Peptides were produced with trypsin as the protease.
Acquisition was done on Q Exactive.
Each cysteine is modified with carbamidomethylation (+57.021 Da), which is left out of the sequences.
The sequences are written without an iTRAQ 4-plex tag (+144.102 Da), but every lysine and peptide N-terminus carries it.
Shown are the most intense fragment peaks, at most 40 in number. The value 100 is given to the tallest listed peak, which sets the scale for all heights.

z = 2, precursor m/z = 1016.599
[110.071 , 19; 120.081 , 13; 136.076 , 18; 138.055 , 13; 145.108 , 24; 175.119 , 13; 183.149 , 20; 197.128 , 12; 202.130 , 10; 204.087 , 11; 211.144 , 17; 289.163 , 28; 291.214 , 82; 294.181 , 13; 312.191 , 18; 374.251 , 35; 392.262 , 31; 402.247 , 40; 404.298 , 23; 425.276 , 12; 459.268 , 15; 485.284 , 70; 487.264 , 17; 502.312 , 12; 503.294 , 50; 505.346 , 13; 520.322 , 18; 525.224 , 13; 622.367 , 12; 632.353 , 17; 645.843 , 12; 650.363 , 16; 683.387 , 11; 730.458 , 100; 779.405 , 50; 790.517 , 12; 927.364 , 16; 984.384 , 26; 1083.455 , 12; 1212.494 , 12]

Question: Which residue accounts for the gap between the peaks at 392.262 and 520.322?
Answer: gap=128.060; residue=glutamine (Q); residue mass=128.059

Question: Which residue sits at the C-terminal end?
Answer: K, that is, lysine.

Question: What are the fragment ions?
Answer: 291.214 -> y1+, 392.262 -> y2+, 520.322 -> y3+, 730.458 -> y5+, 202.130 -> b1+, 289.163 -> b2+, 402.247 -> b3+, 503.294 -> b4+, 650.363 -> b5+, 779.405 -> b6+, 502.312 -> y3-H2O+, 485.284 -> b4-H2O+, 632.353 -> b5-H2O+, 374.251 -> a3+, 622.367 -> a5+, 183.149 -> internal PL-CO, 197.128 -> internal VP, 211.144 -> internal PL, 294.181 -> internal PLT-H2O, 312.191 -> internal PLT, 425.276 -> internal PLTL, 120.081 -> imm(F), 145.108 -> whole tag

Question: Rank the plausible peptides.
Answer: GSLTFEPLTLVPIQTK
How sure: confident